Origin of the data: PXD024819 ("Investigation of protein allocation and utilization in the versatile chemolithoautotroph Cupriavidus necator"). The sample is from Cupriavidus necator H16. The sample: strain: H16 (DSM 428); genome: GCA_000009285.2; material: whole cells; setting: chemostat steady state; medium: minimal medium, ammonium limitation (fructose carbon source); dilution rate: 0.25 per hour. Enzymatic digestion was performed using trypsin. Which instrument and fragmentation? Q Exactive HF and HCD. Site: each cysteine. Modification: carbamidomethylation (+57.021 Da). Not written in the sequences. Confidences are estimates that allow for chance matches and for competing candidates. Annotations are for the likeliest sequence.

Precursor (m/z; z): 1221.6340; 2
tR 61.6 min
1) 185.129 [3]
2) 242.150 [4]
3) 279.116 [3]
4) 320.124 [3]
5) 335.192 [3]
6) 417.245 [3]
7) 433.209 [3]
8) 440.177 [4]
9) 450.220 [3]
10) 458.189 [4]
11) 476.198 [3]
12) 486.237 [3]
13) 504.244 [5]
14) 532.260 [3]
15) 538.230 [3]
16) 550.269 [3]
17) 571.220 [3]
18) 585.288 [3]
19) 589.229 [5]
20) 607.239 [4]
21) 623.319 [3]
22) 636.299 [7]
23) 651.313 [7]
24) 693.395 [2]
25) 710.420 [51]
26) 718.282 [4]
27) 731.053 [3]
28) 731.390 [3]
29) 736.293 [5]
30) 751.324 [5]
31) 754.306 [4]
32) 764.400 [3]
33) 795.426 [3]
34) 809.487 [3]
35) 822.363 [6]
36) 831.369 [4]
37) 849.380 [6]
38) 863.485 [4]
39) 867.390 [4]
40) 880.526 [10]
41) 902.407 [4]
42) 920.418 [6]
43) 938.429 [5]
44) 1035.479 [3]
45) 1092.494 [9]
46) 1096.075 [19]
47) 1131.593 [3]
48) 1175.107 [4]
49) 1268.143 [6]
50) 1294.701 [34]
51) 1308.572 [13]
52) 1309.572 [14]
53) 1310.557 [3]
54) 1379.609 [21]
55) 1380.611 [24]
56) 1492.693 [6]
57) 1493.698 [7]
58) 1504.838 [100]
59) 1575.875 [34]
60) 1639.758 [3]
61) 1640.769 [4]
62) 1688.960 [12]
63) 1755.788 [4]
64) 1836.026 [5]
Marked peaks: y14 (1504.838) | y6 (710.420) | y15 (1575.875) | y12 (1294.701) | y16 (1688.960) | y8 (880.526) | b8-H2O (849.380) | b9-H2O (920.418) | y17 (1836.026) | b9 (938.429) | b6-H2O (589.229) | b7-H2O (736.293) | b5-H2O (458.189) | b7 (754.306) | b8 (867.390) | b6 (607.239) | b5 (476.198) | y3 (417.245) | b10 (1035.479) | LA internal (185.129) | MF internal (279.116) | y7 (809.487) | PTTDAV internal (585.288) | y6-NH3 (693.395)
Best candidate: STESAMFLAPIPTTDAVPPVIER [99%]
Molecular formula: C109H176N26O35S | Monoisotopic mass: 2441.2512 Da | Share of listed intensity explained: 57% | Cleavages seen: 11 of 22 | Organism: Cupriavidus necator